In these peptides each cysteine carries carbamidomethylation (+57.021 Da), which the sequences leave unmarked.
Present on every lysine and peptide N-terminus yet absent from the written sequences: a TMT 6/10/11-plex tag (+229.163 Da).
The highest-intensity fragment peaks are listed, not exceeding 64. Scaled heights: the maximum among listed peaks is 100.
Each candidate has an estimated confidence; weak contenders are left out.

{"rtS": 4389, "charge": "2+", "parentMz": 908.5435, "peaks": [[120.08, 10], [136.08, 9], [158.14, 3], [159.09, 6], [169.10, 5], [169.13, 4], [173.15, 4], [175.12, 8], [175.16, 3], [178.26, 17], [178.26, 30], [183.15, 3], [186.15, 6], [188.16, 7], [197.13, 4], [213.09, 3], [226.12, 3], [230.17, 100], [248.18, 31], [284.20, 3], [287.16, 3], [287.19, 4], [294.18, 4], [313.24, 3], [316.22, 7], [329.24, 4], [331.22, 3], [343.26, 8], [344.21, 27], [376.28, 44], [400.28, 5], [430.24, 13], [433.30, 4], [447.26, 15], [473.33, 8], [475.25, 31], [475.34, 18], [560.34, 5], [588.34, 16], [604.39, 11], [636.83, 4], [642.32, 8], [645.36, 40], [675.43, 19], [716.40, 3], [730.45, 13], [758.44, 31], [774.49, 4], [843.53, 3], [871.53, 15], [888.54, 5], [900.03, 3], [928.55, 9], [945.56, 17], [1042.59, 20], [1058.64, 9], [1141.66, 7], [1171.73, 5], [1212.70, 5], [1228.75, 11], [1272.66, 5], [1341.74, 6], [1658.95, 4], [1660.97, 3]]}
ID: NMLGLLGNVAEVK
Reliability: very high
Modified residues: only the fixed ones; Monoisotopic mass: 1815.0694 Da; Error: +1.7 ppm; Intensity explained: 67%; Bond coverage: 12 of 12; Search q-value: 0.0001; Order not shown by the fragments: none
Identified fragments: 376.28 (y1 +K) | 475.34 (y2 +V) | 604.39 (y3 +E) | 675.43 (y4 +A) | 774.49 (y5 +V) | 888.54 (y6 +N) | 945.56 (y7 +G) | 1058.64 (y8 +L) | 1171.73 (y9 +L) | 1228.75 (y10 +G) | 344.21 (b1 +N) | 475.25 (b2 +M) | 588.34 (b3 +L) | 645.36 (b4 +G) | 758.44 (b5 +L) | 871.53 (b6 +L) | 928.55 (b7 +G) | 1042.59 (b8 +N) | 1141.66 (b9 +V) | 1212.70 (b10 +A) | 1341.74 (b11 +E) | 316.22 (a1) | 447.26 (a2) | 560.34 (a3) | 730.45 (a5) | 843.53 (a6) | 900.03 (precursor-NH3++) | 284.20 (int(LGL)) | 230.17 (intact tag)

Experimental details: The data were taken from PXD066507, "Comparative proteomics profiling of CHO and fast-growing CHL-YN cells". The sample was prepared from Cricetulus griseus. Recorded for this sample: tmt channels: CHO-K1-IgG cells, CHL-YN-IgG cells, lung tissue (triplicates); fraction: 24. Digestion enzyme: trypsin. For these measurements the instrument was Orbitrap Fusion Lumos and fragmentation was done by HCD.